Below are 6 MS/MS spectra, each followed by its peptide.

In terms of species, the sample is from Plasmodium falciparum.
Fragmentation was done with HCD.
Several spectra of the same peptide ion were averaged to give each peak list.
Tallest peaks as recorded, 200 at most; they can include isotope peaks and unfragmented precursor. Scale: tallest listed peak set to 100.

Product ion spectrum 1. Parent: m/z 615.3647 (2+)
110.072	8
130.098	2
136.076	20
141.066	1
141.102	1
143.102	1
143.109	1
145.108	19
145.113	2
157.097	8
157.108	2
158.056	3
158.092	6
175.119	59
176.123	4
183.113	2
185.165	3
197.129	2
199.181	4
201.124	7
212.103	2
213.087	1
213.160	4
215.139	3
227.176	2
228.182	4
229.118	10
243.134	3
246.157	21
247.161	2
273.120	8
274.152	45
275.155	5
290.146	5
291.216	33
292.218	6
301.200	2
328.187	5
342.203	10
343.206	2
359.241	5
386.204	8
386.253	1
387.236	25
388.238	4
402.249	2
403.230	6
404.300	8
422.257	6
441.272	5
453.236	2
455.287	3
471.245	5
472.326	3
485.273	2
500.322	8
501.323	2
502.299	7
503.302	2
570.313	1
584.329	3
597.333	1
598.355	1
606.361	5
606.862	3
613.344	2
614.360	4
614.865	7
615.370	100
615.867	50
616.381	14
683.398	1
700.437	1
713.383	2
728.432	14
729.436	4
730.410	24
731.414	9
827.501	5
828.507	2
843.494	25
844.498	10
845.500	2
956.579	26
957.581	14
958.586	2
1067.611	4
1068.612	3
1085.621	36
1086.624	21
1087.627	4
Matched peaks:
y_1: 175.119
y_2: 290.146
y_3: 403.230
y_4: 502.299
y_6: 730.410
y_7: 843.494
y_8: 956.579
b_1: 274.152
b_2: 387.236
b_3: 500.322
b_5: 728.432
b_6: 827.501
y_1-H2O: 157.108
y_1-NH3: 158.092
y_2-NH3: 273.120
y_3-NH3: 386.204
y_4-NH3: 485.273
y_5-NH3: 598.355
y_6-NH3: 713.383
b_4-H2O: 597.333
a_1: 246.157
a_2: 359.241
a_3: 472.326
a_5: 700.437
p-H2O++: 606.361
p++: 615.370
internal LV-CO: 185.165
internal II-CO: 199.181
internal ID-CO: 201.124
internal LV: 213.160
internal II: 227.176
internal ID: 229.118
internal DLV: 328.187
internal IID: 342.203
internal IDLV: 441.272
internal IIDL: 455.287
tag ion: 145.108
y_1 isotope: 176.123
a_1 isotope: 247.161
b_1 isotope: 275.155
internal IID isotope: 343.206
b_2 isotope: 388.238
b_3 isotope: 501.323
y_4 isotope: 503.302
p-H2O++ isotope: 606.862
p++ isotope: 615.867
b_5 isotope: 729.436
y_6 isotope: 731.414
b_6 isotope: 828.507
y_7 isotope: 844.498
y_7 2nd isotope: 845.500
y_8 isotope: 957.581
y_8 2nd isotope: 958.586
Candidate: (itraq4)-EIIDLVLDR
Probability correct: 0.99
Modified residues: an iTRAQ 4-plex tag on the N-terminus
Matched intensity: 72%

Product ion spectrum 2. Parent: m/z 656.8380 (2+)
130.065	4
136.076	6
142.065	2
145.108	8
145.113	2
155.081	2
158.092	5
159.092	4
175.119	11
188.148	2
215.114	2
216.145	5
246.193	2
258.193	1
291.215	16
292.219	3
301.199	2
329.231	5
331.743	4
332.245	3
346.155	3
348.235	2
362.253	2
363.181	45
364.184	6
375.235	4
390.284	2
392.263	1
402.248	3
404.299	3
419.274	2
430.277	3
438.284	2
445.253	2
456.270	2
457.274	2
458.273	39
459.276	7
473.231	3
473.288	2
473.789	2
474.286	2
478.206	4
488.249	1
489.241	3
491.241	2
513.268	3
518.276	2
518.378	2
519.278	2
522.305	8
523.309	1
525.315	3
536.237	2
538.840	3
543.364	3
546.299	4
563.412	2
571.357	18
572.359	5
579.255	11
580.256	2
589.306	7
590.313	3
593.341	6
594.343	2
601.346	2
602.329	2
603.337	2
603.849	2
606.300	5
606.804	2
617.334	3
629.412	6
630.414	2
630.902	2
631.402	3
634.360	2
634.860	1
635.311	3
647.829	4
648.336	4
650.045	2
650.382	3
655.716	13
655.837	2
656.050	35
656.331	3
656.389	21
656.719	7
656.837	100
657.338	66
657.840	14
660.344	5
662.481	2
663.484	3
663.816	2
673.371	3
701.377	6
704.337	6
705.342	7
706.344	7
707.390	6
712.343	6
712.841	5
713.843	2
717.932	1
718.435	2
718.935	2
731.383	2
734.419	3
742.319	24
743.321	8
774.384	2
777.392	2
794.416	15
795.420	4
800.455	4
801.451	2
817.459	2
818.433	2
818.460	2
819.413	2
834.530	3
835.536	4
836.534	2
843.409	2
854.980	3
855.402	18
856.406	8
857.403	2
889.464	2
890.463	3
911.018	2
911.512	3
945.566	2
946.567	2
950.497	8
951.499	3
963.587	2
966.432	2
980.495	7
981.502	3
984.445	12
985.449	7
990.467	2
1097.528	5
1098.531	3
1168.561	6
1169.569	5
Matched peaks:
y_1: 175.119
y_3: 363.181
y_4: 478.206
y_5: 579.255
y_6: 742.319
y_7: 855.402
y_8: 984.445
y_9: 1097.528
b_1: 216.145
b_2: 329.231
b_3: 458.273
b_4: 571.357
b_5: 734.419
b_7: 950.497
y_1-NH3: 158.092
y_2-NH3: 215.114
y_3-NH3: 346.155
y_8-H2O: 966.432
b_6-H2O: 817.459
a_3: 430.277
a_4: 543.364
p-H2O++: 647.829
p++: 656.837
internal IEIY: 519.278
imm Y: 136.076
tag ion: 145.108
y_3 isotope: 364.184
b_3 isotope: 459.276
b_4 isotope: 572.359
y_5 isotope: 580.256
p-H2O++ isotope: 648.336
p++ isotope: 657.338
p++ 2nd isotope: 657.840
y_6 isotope: 743.321
b_6-H2O isotope: 818.460
y_7 isotope: 856.406
y_7 2nd isotope: 857.403
b_7 isotope: 951.499
y_8 isotope: 985.449
y_9 isotope: 1098.531
Candidate: (itraq4)-AIEIYTDMGR
Probability correct: 0.99
Modified residues: an iTRAQ 4-plex tag on the N-terminus
Matched intensity: 55%

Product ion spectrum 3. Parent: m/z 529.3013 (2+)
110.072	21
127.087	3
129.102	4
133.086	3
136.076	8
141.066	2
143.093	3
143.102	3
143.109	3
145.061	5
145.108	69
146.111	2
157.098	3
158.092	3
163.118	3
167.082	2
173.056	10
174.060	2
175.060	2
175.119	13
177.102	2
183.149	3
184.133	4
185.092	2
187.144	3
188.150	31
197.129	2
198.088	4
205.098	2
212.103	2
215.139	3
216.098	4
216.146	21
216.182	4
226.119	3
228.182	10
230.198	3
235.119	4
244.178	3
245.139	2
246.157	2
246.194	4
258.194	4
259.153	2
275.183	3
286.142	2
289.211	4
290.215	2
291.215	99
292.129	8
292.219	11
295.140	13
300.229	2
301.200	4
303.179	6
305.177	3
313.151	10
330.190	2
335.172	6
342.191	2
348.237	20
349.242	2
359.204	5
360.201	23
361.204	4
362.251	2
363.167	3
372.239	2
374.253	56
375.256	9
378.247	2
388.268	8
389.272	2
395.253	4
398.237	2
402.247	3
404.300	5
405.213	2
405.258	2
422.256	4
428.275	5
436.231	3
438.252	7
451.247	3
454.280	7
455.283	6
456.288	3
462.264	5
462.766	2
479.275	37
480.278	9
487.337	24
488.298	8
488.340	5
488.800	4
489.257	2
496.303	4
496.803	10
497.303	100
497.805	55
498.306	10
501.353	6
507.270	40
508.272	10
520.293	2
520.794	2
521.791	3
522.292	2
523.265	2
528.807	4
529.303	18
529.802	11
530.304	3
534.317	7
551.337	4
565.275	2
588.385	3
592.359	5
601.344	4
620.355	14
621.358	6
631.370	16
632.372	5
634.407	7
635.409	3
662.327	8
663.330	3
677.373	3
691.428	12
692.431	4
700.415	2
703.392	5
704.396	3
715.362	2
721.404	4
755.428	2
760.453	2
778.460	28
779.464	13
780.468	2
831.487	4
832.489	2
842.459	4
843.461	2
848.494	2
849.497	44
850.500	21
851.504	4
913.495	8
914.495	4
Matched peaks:
y_1: 291.215
y_2: 438.252
y_3: 551.337
y_5: 755.428
y_6: 842.459
b_1: 216.146
b_2: 303.179
b_3: 360.201
b_4: 507.270
b_5: 620.355
y_2-CH4SO: 374.253
y_3-CH4SO: 487.337
y_4-CH4SO: 634.407
y_5-CH4SO: 691.428
y_6-CH4SO: 778.460
b_3-H2O: 342.191
b_4-H2O: 489.257
b_6-CH4SO: 703.392
a_1: 188.150
a_2: 275.183
a_4: 479.275
a_5: 592.359
p-CH4SO++: 497.303
p-H2O++: 520.293
p++: 529.303
internal SGF: 292.129
internal SGFL: 405.213
tag ion: 145.108
tag ion isotope: 146.111
y_1 isotope: 292.219
b_3 isotope: 361.204
y_2-CH4SO isotope: 375.256
a_4 isotope: 480.278
y_3-CH4SO isotope: 488.340
p-CH4SO++ isotope: 497.805
p-CH4SO++ 2nd isotope: 498.306
b_4 isotope: 508.272
p-H2O++ isotope: 520.794
p++ isotope: 529.802
p++ 2nd isotope: 530.304
b_5 isotope: 621.358
y_4-CH4SO isotope: 635.409
y_5-CH4SO isotope: 692.431
b_6-CH4SO isotope: 704.396
y_6-CH4SO isotope: 779.464
y_6-CH4SO 2nd isotope: 780.468
y_6 isotope: 843.461
Candidate: (itraq4)-ASGFLM(ox)K(itraq4)
Probability correct: 0.99
Modified residues: an iTRAQ 4-plex tag on the N-terminus, oxidation on M6 and an iTRAQ 4-plex tag on K7
Matched intensity: 61%

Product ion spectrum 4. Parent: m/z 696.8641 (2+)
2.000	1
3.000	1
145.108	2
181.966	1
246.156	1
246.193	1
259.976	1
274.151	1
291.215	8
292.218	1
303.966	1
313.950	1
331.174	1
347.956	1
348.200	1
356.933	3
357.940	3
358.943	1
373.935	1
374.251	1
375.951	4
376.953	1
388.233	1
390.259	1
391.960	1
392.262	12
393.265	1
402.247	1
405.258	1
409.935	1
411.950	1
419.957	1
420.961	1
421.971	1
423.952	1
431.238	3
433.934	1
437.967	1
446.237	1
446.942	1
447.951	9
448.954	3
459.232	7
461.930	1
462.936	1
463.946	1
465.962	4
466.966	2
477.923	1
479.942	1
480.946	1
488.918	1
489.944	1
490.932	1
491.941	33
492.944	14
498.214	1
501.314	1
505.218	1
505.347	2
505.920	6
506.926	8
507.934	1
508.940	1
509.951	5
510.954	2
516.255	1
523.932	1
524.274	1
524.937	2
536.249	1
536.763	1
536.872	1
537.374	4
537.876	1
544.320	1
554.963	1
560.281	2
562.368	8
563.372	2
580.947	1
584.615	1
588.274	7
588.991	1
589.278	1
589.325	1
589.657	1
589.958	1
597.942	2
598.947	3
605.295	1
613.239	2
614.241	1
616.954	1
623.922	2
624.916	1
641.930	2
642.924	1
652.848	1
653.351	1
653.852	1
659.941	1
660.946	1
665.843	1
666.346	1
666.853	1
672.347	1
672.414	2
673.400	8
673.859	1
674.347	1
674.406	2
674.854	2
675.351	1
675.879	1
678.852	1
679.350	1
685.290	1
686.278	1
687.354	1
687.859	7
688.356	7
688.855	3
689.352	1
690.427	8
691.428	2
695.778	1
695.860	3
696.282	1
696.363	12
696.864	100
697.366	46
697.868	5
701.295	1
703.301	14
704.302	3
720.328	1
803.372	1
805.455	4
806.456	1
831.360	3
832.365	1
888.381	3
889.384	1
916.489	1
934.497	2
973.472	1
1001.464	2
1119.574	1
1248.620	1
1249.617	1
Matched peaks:
y_1: 291.215
y_2: 392.262
y_3: 505.347
y_4: 562.368
y_5: 690.427
y_6: 805.455
y_7: 934.497
y_9: 1119.574
b_1: 274.151
b_2: 331.174
b_3: 459.232
b_4: 588.274
b_5: 703.301
b_6: 831.360
b_7: 888.381
b_8: 1001.464
y_2-H2O: 374.251
y_5-H2O: 672.414
y_5-NH3: 673.400
y_7-H2O: 916.489
b_5-H2O: 685.290
b_5-NH3: 686.278
a_1: 246.156
a_3: 431.238
a_4: 560.281
a_6: 803.372
a_8: 973.472
p-H2O++: 687.859
p++: 696.864
tag ion: 145.108
y_1 isotope: 292.218
y_2 isotope: 393.265
y_4 isotope: 563.372
b_4 isotope: 589.278
y_5-NH3 isotope: 674.406
p-H2O++ isotope: 688.356
p-H2O++ 2nd isotope: 688.855
p-H2O++ 3rd isotope: 689.352
y_5 isotope: 691.428
p++ isotope: 697.366
p++ 2nd isotope: 697.868
b_5 isotope: 704.302
y_6 isotope: 806.456
b_6 isotope: 832.365
b_7 isotope: 889.384
Candidate: (itraq4)-EGQEDQGLTK(itraq4)
Probability correct: 0.99
Modified residues: an iTRAQ 4-plex tag on the N-terminus and an iTRAQ 4-plex tag on K10
Matched intensity: 59%

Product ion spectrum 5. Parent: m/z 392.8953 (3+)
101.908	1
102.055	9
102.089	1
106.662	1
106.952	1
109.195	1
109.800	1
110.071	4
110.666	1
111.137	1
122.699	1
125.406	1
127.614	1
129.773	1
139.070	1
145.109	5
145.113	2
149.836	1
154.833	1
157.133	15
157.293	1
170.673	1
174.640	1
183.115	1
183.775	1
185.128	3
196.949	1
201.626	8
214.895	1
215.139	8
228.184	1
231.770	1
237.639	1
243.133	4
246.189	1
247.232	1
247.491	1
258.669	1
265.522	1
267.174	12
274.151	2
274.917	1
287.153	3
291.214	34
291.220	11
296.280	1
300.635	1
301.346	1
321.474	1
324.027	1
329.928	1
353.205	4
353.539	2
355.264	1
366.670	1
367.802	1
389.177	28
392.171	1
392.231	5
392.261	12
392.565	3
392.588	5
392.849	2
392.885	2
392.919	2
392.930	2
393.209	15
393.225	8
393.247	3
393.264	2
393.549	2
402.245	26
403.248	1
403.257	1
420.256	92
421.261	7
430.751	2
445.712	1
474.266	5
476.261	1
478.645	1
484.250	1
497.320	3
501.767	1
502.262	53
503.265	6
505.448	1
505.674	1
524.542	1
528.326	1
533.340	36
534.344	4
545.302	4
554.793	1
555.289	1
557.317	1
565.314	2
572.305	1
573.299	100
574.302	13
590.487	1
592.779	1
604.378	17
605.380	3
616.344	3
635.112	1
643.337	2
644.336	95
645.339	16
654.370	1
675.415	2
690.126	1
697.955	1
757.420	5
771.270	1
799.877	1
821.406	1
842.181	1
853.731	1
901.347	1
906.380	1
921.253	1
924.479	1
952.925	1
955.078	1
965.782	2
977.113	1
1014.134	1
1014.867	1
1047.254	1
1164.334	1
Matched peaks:
y_1: 291.214
y_2: 420.256
y_3: 533.340
y_3++: 267.174
y_4: 604.378
y_5: 675.415
b_1: 274.151
b_2: 389.177
b_3: 502.262
b_4: 573.299
b_5: 644.336
b_6: 757.420
y_2-H2O: 402.245
y_2-H2O++: 201.626
b_3-H2O: 484.250
a_3: 474.266
a_4: 545.302
a_5: 616.344
internal LA-CO: 157.133
internal LA: 185.128
internal LE-CO: 215.139
internal LE: 243.133
imm E: 102.055
tag ion: 145.109
y_2-H2O isotope: 403.248
y_2 isotope: 421.261
b_3 isotope: 503.265
y_3 isotope: 534.344
b_4 isotope: 574.302
y_4 isotope: 605.380
b_5 isotope: 645.339
Candidate: (itraq4)-EDLAALEK(itraq4)
Probability correct: 0.99
Modified residues: an iTRAQ 4-plex tag on the N-terminus and an iTRAQ 4-plex tag on K8
Matched intensity: 77%

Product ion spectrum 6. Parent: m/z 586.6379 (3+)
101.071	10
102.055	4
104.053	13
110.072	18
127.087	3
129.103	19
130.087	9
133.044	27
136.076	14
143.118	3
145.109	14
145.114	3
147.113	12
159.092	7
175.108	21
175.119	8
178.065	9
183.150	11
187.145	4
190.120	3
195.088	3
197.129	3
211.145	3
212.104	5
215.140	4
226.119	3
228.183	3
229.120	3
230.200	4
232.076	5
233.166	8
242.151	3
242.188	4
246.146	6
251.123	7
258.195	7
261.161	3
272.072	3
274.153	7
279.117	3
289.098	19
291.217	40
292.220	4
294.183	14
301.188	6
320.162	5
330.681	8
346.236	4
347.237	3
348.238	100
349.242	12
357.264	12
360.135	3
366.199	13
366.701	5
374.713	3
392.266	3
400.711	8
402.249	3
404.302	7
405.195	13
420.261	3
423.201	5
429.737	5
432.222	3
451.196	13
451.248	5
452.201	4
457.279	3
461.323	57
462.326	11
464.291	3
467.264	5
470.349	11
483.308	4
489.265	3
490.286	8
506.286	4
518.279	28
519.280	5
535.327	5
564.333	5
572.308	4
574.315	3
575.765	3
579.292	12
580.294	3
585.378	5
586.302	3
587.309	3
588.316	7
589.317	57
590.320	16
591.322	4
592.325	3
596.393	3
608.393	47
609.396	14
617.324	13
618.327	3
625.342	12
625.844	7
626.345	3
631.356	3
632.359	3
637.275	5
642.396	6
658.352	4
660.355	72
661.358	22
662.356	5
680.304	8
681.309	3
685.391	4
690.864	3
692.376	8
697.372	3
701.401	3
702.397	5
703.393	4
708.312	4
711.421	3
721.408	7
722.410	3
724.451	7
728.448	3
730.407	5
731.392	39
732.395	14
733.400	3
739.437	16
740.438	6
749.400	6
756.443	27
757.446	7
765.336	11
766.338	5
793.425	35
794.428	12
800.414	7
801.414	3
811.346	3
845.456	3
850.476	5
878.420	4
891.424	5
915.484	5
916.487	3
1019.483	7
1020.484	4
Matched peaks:
y_1: 291.217
y_2: 348.238
y_3: 461.323
y_4: 608.393
y_5: 739.437
b_1: 274.153
b_2: 405.195
b_3: 518.279
b_4: 589.317
b_5: 660.355
b_6: 731.392
b_7: 891.424
b_8: 1019.483
a_3: 490.286
a_5: 632.359
a_6: 703.393
internal AC(cam): 232.076
internal FL-CO: 233.166
internal MF-CO: 251.123
internal FL: 261.161
internal MF: 279.117
internal C(cam)Q: 289.098
internal AC(cam)Q: 360.135
imm Q: 101.071
imm E: 102.055
imm M: 104.053
imm C(cam): 133.044
tag ion: 145.109
y_1 isotope: 292.220
y_2 isotope: 349.242
y_3 isotope: 462.326
b_3 isotope: 519.280
b_4 isotope: 590.320
b_4 2nd isotope: 591.322
y_4 isotope: 609.396
b_5 isotope: 661.358
b_5 2nd isotope: 662.356
b_6 isotope: 732.395
b_6 2nd isotope: 733.400
y_5 isotope: 740.438
b_8 isotope: 1020.484
Candidate: (itraq4)-EMLAAAC(cam)QMFLGK(itraq4)
Probability correct: 0.99
Modified residues: an iTRAQ 4-plex tag on the N-terminus, carbamidomethylation on C7 and an iTRAQ 4-plex tag on K13
Matched intensity: 52%